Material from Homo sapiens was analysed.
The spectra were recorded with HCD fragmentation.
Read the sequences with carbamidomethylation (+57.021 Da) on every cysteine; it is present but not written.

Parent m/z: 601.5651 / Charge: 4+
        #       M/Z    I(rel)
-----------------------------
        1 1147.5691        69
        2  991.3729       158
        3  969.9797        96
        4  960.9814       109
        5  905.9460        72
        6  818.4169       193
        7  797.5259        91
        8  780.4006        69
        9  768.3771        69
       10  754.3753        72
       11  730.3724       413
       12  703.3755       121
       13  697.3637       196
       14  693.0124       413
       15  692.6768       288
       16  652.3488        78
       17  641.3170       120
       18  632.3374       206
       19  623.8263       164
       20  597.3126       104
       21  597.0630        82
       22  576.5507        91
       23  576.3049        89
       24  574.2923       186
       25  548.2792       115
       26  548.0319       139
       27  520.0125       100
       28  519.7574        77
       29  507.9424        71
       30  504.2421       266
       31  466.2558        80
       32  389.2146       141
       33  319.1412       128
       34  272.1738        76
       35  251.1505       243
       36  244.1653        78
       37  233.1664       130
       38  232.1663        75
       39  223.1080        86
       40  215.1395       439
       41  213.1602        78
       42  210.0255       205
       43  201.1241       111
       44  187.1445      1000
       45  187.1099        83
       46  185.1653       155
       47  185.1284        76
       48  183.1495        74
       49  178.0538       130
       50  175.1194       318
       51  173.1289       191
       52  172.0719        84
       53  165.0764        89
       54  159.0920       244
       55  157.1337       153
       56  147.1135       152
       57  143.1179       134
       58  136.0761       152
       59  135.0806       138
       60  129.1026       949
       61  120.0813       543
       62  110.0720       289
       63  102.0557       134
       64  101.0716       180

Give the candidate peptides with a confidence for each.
{"TLLHQSSDKFVSELWKDVDR": "confident, 99%"}

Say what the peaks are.
175.1194 y1 +R | 389.2146 y3 +VD | 504.2421 y4 +D | 632.3374 y5 +K | 818.4169 y6 +W | 466.2558 y7 2+ +L | 1147.5691 y9 +SE | 574.2923 y9 2+ | 623.8263 y10 2+ +V | 697.3637 y11 2+ +F | 507.9424 y12 3+ +K | 905.9460 y15 2+ +SSD | 969.9797 y16 2+ +Q | 692.6768 y17 3+ +H | 519.7574 y17 4+ | 730.3724 y18 3+ +L | 548.0319 y18 4+ | 576.3049 y19 4+ +L | 215.1395 b2 +TL | 960.9814 y16-H2O 2+ | 187.1445 a2 | 597.0630 p-H2O 4+ | 597.3126 p-NH3 4+ | 187.1099 internal-VS | 251.1505 internal-LH | 101.0716 Imm-Q | 102.0557 Imm-E | 110.0720 Imm-H | 120.0813 Imm-F | 159.0920 Imm-W | 520.0125 y17 4+ iso1 | 548.2792 y18 4+ iso1 | 576.5507 y19 4+ iso1 | 693.0124 y17 3+ iso1